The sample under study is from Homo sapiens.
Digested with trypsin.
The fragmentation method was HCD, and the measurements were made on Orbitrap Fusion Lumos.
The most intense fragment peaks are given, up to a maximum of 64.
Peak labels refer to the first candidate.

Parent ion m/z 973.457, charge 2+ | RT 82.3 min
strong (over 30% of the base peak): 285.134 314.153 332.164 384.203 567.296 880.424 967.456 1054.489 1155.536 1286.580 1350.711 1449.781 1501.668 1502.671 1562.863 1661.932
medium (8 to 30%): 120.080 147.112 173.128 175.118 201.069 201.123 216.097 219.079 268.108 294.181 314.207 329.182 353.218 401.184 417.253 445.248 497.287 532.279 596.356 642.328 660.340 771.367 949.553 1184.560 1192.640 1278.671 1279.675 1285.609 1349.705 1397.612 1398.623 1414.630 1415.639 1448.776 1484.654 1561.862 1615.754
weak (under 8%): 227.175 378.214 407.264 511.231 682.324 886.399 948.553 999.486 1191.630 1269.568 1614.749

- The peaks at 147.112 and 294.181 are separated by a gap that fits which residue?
  The gap amounts to 147.069; the matching residue is phenylalanine (F) at residue mass 147.068.

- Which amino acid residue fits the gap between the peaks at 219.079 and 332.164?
  A gap of 113.085 fits leucine or isoleucine (L/I), residue mass 113.084.

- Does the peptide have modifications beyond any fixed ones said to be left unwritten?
  Yep: carbamidomethylation on C14.

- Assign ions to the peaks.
  120.080 -> Imm-F, 147.112 -> y1, 173.128 -> internal SL-28, 201.069 -> b2-18, 201.123 -> internal SL, 216.097 -> internal SQ, 219.079 -> b2, 227.175 -> internal LL, 294.181 -> y2, 314.153 -> b3-18, 314.207 -> internal SLL, 329.182 -> internal LSQ, 332.164 -> b3, 407.264 -> y3, 417.253 -> a4, 445.248 -> b4, 532.279 -> b5, 567.296 -> y4, 642.328 -> b6-18, 660.340 -> b6, 682.324 -> y5, 880.424 -> y7, 967.456 -> y8, 1054.489 -> y9, 1155.536 -> y10, 1286.580 -> y11, 1397.612 -> y12-17, 1398.623 -> y12-17+i, 1414.630 -> y12, 1415.639 -> y12+i, 1501.668 -> y13, 1502.671 -> y13+i, 1614.749 -> y14, 1615.754 -> y14+i

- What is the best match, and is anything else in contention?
  MSLLSQMTSSPTDC[+57.0215]LFK [very strong, 99%]

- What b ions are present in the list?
  b2, b3, b4, b5 and b6.

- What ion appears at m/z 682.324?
  m/z 682.324 is y5: the last 5 residues (DCLFK), charge 1+.

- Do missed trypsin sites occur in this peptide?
  Count: 0.